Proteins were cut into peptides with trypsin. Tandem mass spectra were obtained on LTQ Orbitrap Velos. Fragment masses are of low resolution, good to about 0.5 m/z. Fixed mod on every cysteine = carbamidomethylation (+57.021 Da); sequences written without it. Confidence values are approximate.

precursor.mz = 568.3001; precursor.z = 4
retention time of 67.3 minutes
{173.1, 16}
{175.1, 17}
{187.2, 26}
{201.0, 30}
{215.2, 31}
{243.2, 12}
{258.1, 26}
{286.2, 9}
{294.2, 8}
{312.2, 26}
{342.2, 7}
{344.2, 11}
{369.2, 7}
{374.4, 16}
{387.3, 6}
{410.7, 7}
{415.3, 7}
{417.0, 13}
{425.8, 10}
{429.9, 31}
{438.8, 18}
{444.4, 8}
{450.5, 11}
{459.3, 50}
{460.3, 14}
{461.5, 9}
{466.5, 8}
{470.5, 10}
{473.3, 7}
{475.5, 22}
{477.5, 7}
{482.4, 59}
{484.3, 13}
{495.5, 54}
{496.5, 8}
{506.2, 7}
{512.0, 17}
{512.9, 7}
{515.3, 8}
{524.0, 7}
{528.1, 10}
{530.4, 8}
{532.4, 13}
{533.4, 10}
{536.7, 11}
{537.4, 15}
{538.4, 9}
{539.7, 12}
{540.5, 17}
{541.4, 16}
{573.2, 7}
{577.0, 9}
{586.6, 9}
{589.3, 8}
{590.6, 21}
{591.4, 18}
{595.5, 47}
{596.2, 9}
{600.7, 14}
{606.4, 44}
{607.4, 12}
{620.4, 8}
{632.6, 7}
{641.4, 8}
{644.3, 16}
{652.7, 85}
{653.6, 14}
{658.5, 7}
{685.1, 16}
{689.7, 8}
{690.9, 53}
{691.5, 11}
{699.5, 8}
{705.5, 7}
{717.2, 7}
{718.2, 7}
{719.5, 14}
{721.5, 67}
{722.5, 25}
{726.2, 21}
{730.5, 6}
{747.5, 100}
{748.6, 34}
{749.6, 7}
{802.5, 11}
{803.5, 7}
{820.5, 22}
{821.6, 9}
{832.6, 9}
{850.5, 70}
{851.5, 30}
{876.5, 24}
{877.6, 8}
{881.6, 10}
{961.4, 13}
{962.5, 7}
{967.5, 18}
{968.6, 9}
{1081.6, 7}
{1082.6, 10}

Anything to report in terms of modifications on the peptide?
No.

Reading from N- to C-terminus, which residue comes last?
Arginine, i.e. R.

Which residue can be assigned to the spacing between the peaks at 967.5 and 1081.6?
Delta = 114.1; match: asparagine (N) (residue mass 114.0).

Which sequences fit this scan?
AEFKNETFNVTLEPLSFKR 99%

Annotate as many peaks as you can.
747.5 y6 | 652.7 y11(2+) | 495.5 y8(2+) | 690.9 y17(3+) | 459.3 b4-NH3 | 595.5 y10(2+) | 748.6 y6 iso1 | 201.0 b2 | 876.5 y7 | 820.5 b7 | 726.2 y12(2+) | 438.8 y7(2+) | 967.5 b8 | 175.1 y1 | 374.4 y6(2+) | 173.1 a2 | 537.4 y4 | 460.3 b4-NH3 iso1 | 719.5 b6 | 484.3 b8(2+) or y12(3+) | 450.5 y3 | 286.2 y2-NH3 | 821.6 b7 iso1 | 968.6 b8 iso1 | 877.6 y7 iso1 | 641.4 b11(2+) | 1081.6 b9 | 730.5 y6-NH3

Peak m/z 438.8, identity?
At m/z 438.8 the ion is y7(2+), which denotes the last 7 residues (EPLSFKR), charge 2+.